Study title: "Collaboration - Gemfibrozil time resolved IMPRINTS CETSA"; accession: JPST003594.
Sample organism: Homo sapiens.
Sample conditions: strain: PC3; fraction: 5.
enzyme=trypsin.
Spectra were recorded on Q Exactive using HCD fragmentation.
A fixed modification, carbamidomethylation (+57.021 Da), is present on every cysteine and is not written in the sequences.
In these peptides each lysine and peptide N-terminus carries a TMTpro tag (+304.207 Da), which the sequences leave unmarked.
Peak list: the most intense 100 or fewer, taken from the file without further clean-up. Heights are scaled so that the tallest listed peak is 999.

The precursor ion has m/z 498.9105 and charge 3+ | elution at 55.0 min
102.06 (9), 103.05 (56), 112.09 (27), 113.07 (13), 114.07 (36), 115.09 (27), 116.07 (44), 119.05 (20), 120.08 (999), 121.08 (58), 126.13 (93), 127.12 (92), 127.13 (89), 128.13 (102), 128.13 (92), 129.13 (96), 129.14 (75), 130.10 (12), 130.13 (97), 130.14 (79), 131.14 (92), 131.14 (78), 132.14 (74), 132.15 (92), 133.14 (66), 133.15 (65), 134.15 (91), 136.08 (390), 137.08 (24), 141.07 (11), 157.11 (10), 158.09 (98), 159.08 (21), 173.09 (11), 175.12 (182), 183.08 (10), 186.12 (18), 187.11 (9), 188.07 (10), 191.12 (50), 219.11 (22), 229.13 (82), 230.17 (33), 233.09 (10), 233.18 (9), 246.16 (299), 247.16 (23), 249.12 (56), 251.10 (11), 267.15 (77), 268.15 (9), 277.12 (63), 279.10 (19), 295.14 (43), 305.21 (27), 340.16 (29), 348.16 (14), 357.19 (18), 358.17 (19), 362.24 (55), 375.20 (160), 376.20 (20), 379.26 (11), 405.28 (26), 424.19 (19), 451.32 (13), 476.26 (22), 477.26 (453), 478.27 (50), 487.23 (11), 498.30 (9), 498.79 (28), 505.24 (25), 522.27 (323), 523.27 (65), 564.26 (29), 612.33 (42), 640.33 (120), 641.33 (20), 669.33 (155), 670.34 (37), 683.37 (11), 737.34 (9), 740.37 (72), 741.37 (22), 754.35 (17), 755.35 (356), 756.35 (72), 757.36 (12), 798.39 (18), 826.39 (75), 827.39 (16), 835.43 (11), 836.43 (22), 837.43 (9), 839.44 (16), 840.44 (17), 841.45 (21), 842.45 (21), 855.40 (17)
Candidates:
1. GDYDAFFEAR | secure, 99%
Formula: C62[13C]7H96N14[15N]2O21; Calculated monoisotopic mass: 1493.7111 Da; Mass error: -1.0 ppm; Share of listed intensity explained: 91%; From protein: Adapter SH3BGRL (SH3BGRL, O75368); Order taken from the database: none
Peak assignments:
- 102.06: imm. E
- 112.09: imm. R-NH3
- 120.08: imm. F
- 121.08: imm. F+i
- 126.13: reporter ion
- 127.12: reporter ion
- 127.13: reporter ion
- 128.13: reporter ion
- 128.13: reporter ion
- 129.13: reporter ion
- 129.14: reporter ion
- 130.13: reporter ion
- 130.14: reporter ion
- 131.14: reporter ion
- 131.14: reporter ion
- 132.14: reporter ion
- 132.15: reporter ion
- 133.14: reporter ion
- 133.15: reporter ion
- 134.15: reporter ion
- 136.08: imm. Y
- 137.08: imm. Y+i
- 157.11: y1-H2O
- 158.09: y1-NH3
- 175.12: y1
- 191.12: int AF-CO
- 219.11: int AF
- 229.13: y2-NH3
- 246.16: y2
- 247.16: y2+i
- 249.12: int FE-CO
- 251.10: int DY-CO
- 267.15: int FF-CO
- 268.15: int FF-CO+i
- 277.12: int FE
- 279.10: int DY
- 295.14: int FF
- 305.21: intact tag
- 340.16: y8(3+)
- 348.16: int FEA
- 357.19: y3-H2O
- 358.17: y3-NH3
- 362.24: b1
- 375.20: y3
- 376.20: y3+i
- 424.19: int FFE
- 477.26: b2
- 478.27: b2+i
- 505.24: y4-NH3
- 522.27: y4
- 523.27: y4+i
- 612.33: a3
- 640.33: b3
- 641.33: b3+i
- 669.33: y5
- 670.34: y5+i
- 737.34: b4-H2O
- 740.37: y6
- 741.37: y6+i
- 755.35: b4
- 756.35: b4+i
- 757.36: b4+2i
- 798.39: a5
- 826.39: b5
- 827.39: b5+i
- 855.40: y7